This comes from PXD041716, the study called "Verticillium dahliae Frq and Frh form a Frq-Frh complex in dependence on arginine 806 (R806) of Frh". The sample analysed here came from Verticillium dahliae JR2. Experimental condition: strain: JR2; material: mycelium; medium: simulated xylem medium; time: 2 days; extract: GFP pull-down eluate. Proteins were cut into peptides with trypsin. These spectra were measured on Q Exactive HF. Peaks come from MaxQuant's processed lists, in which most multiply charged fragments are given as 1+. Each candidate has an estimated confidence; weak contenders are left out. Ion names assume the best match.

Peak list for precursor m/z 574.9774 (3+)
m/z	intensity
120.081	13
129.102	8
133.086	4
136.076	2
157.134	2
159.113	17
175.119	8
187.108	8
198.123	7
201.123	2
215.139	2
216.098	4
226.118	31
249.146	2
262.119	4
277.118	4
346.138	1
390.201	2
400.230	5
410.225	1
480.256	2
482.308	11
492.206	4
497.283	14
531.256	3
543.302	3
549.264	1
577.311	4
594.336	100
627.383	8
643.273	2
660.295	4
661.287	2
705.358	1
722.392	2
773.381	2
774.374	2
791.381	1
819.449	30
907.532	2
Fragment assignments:
m/z 175.12: y1 +R
m/z 400.23: y3 +PQ
m/z 497.28: y4 +P
m/z 249.15: y4(2+)
m/z 594.34: y5 +P
m/z 722.39: y6 +Q
m/z 819.45: y7 +P
m/z 410.23: y7(2+)
m/z 187.11: b2 +SV
m/z 549.26: b5 +TNF
m/z 480.26: y4-17
m/z 577.31: y5-17
m/z 705.36: y6-17
m/z 531.26: b5-18
m/z 660.30: b6-18
m/z 661.29: b6-17
m/z 773.38: b7-18
m/z 774.37: b7-17
m/z 159.11: a2
m/z 198.12: internal PQ-28
m/z 201.12: internal VT
m/z 216.10: internal TN
m/z 226.12: internal PQ
m/z 262.12: internal NF
m/z 277.12: internal FE
m/z 390.20: internal FEL
m/z 492.21: internal TNFE
m/z 120.08: imm(F)
Suggested sequence: SVTNFELLPQPPPQR
ID confidence: firm, 99%
Lower-ranked matches: none in contention
Modified residues: none; Formula: C78H123N21O23; Mass error: +0.2 ppm; Cleavages seen: 8 of 14; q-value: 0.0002